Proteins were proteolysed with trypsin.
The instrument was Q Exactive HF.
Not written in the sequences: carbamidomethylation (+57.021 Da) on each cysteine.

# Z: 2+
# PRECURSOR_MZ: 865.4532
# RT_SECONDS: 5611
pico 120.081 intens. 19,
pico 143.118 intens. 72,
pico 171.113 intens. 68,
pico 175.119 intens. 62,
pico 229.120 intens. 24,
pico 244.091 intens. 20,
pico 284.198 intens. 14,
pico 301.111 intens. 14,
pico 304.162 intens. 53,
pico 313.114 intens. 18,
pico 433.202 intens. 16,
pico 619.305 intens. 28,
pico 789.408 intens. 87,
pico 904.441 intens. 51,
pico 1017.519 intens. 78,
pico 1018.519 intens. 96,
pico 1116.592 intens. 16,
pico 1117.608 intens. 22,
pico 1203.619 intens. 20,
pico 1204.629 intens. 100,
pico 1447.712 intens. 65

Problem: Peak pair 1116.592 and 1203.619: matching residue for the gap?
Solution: Measured gap 87.027 versus residue mass 87.032: a match to serine (S).

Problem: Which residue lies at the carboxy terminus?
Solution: Arginine, written R.

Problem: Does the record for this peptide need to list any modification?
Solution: No modification to report.

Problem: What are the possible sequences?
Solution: GLIDQSVLDGLSVEER
Posterior probability: 99%
Also possible: none close

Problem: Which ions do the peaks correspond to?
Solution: 1018.519 is y9 13C | 789.408 is y7 | 1017.519 is y9 | 143.118 is a2 | 171.113 is b2 | 175.119 is y1 | 304.162 is y2 | 904.441 is y8 | 619.305 is y5 | 229.120 is internal-ID | 1203.619 is y11 | 244.091 is internal-DQ | 433.202 is y3 | 1116.592 is y10 | 284.198 is b3

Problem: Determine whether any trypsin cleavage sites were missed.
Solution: Count: 0.

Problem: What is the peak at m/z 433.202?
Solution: Assignment for m/z 433.202: y3, i.e. the last 3 residues (EER), charge 1+.

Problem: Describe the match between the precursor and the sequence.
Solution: theoretical_mz=865.4520; error=+1.4 ppm.

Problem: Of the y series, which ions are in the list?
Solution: y1, y2, y3, y5, y7, y8, y9, y10 and y11.